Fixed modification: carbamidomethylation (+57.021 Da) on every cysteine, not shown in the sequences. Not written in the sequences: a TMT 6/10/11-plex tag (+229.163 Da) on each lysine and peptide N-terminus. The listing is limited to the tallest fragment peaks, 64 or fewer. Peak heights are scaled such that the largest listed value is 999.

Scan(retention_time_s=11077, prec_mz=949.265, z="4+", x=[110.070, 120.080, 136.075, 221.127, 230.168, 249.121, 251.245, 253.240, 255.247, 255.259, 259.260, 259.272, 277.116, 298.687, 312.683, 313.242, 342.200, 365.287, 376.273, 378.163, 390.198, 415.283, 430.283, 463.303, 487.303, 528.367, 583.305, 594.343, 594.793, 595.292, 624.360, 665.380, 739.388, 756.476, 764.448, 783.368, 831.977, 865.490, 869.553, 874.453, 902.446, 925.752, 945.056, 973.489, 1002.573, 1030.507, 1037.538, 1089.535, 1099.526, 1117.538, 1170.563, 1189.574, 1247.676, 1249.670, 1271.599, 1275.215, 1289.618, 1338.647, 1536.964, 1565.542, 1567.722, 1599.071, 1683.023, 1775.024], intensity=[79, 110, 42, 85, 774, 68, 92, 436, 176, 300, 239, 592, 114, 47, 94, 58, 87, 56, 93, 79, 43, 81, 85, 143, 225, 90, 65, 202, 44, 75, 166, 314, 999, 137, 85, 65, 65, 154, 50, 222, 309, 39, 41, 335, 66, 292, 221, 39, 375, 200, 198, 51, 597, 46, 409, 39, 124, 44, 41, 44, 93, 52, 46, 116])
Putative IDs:
#1 SLGHDYAGSATFELIDILGKPIGDTVAMSK, probability 99%
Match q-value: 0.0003; Source protein: ZP domain-containing protein (MGAL_10B092355A, A0A8B6GHH0); Residues: 164-193; Order taken from the database: S1-L2, F12-E13, L14-I17, L18-K20, P21-I22, G23-D24
Fragment ions:
376.273,y1+
463.303,y2+
594.343,y3+
665.380,y4+
764.448,y5+
865.490,y6+
1037.538,y8+
1247.676,y10+
1775.024,y13+
430.283,b2+
487.303,b3+
624.360,b4+
312.683,b4++
739.388,b5+
902.446,b6+
973.489,b7+
1030.507,b8+
1117.538,b9+
594.793,b10++
1289.618,b11+
783.368,b13++
1099.526,b9-H2O+
1170.563,b10-H2O+
874.453,a6+
221.127,int(TF-CO)
249.121,int(TF)
277.116,int(FE)
342.200,int(LID)
378.163,int(TFE)
390.198,int(FEL)
415.283,int(GK)
528.367,int(LGK)
583.305,int(PIGDTV)
110.070,immonium H
120.080,immonium F
136.075,immonium Y
230.168,whole tag

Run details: Organism of origin: Mytilus galloprovincialis. Recorded for this sample: material: oocytes; multiplexed conditions: seawater control, DMSO 1.5 M, ethylene glycol 1.5 M, each cryoprotectant with flash freezing or monitored slow freezing; fraction: 7. Digestion of the proteins employed trypsin. MS used: LTQ Orbitrap Elite.